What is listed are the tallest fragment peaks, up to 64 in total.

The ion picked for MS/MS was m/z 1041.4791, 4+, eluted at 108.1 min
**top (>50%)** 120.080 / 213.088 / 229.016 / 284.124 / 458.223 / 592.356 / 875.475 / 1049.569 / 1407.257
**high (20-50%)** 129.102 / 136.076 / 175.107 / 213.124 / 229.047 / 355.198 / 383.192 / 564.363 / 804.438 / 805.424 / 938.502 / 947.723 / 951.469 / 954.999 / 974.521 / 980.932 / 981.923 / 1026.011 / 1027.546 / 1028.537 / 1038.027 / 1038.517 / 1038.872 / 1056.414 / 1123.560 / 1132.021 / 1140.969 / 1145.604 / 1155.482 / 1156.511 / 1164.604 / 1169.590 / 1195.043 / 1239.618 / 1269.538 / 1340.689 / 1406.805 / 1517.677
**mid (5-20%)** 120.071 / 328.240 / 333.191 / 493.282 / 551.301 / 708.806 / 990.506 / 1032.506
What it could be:
#1 KGFAFDC(cam)DDVNFTTDNLC(cam)FVGLMSMIDPPRAAVPDAVG (0.90)
Calculated mass: 4161.8944 Da | Precursor error: -1.7 ppm | Explained intensity: 36% | Bonds covered: 11 of 37 | From protein: Sodium/potassium-transporting ATPase subunit alpha-3 (ATP1A3, P13637) | Location: 557-594 | Taxon: Homo sapiens | Measured neutral mass: 4161.887 Da
Explained peaks: 175.107 [y2] | 458.223 [y5] | 1049.569 [y11] | 1164.604 [y12] | 333.191 [b3] | 551.301 [b5] | 1056.414 [b9] | 1155.482 [b10] | 1269.538 [b11] | 708.806 [b12^2] | 980.932 [b17^2] | 284.124 [int PDA] | 383.192 [int AVPD] | 592.356 [int PPRAAV] | 120.080 [imm F]

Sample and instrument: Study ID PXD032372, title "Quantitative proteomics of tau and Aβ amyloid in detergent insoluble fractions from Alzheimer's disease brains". organism=Homo sapiens. Recorded for this sample: material: frontal cortex; clinical group: Alzheimer's disease. Proteins were digested with Lys-N. Instrument = Orbitrap Eclipse; fragmentation = HCD.